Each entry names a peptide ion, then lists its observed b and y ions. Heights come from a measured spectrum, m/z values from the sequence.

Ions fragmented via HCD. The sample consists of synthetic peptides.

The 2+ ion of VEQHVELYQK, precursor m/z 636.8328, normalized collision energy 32
picco 147.1128: 695 [y1]
picco 229.1183: 760 [b2]
picco 275.1714: 467 [y2]
picco 357.1768: 239 [b3]
picco 361.6770: 43 [b6^2+]
picco 438.2347: 576 [y3]
picco 458.7480: 576 [y7^2+]
picco 494.2358: 749 [b4]
picco 499.7507: 22 [b8^2+]
picco 522.7773: 195 [y8^2+]
picco 551.3188: 478 [y4]
picco 563.7800: 22 [b9^2+]
picco 587.2986: 315 [y9^2+]
picco 593.3042: 608 [b5]
picco 680.3614: 836 [y5]
picco 722.3468: 782 [b6]
picco 779.4298: 912 [y6]
picco 835.4308: 999 [b7]
picco 916.4887: 912 [y7]
picco 998.4942: 467 [b8]
picco 1044.5472: 206 [y8]
picco 1126.5527: 130 [b9]
picco 1173.5898: 65 [y9]

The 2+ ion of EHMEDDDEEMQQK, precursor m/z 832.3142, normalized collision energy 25
picco 147.1128: 90 [y1]
picco 267.1088: 999 [b2]
picco 275.1714: 170 [y2]
picco 398.1493: 500 [b3]
picco 403.2299: 150 [y3]
picco 527.1918: 190 [b4]
picco 534.2704: 200 [y4]
picco 642.2188: 120 [b5]
picco 663.3130: 120 [y5]
picco 695.2321: 10 [b11^2+]
picco 699.2634: 50 [y11^2+]
picco 757.2457: 110 [b6]
picco 759.2614: 50 [b12^2+]
picco 767.7928: 500 [y12^2+]
picco 792.3557: 190 [y6]
picco 872.2727: 100 [b7]
picco 907.3826: 210 [y7]
picco 1001.3153: 100 [b8]
picco 1022.4095: 250 [y8]
picco 1130.3579: 180 [b9]
picco 1137.4364: 390 [y9]
picco 1261.3983: 110 [b10]
picco 1266.4790: 549 [y10]
picco 1389.4569: 100 [b11]
picco 1397.5195: 809 [y11]
picco 1517.5155: 20 [b12]

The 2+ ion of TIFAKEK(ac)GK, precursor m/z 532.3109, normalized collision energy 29
picco 147.1128: 60 [y1]
picco 204.1343: 50 [y2]
picco 215.1390: 370 [b2]
picco 316.1923: 40 [y5^2+]
picco 351.7109: 50 [y6^2+]
picco 362.2074: 80 [b3]
picco 374.2398: 80 [y3]
picco 425.2451: 999 [y7^2+]
picco 433.2445: 30 [b4]
picco 481.7871: 100 [y8^2+]
picco 503.2824: 140 [y4]
picco 631.3774: 170 [y5]
picco 690.3821: 20 [b6]
picco 702.4145: 310 [y6]
picco 849.4829: 959 [y7]
picco 860.4876: 20 [b7]
picco 917.5091: 20 [b8]

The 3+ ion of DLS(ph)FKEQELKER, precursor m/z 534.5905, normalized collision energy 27
picco 175.1190: 220 [y1]
picco 229.1183: 380 [b2]
picco 273.1739: 579 [y4^2+]
picco 304.1616: 190 [y2]
picco 396.1166: 110 [b3]
picco 401.7245: 170 [y6^2+]
picco 432.2565: 490 [y3]
picco 466.2458: 230 [y7^2+]
picco 530.2933: 509 [y8^2+]
picco 545.3406: 390 [y4]
picco 603.8275: 999 [y9^2+]
picco 674.3832: 210 [y5]
picco 687.3267: 839 [y10^2+]
picco 802.4418: 130 [y6]
picco 931.4843: 170 [y7]
picco 1057.4238: 80 [b8]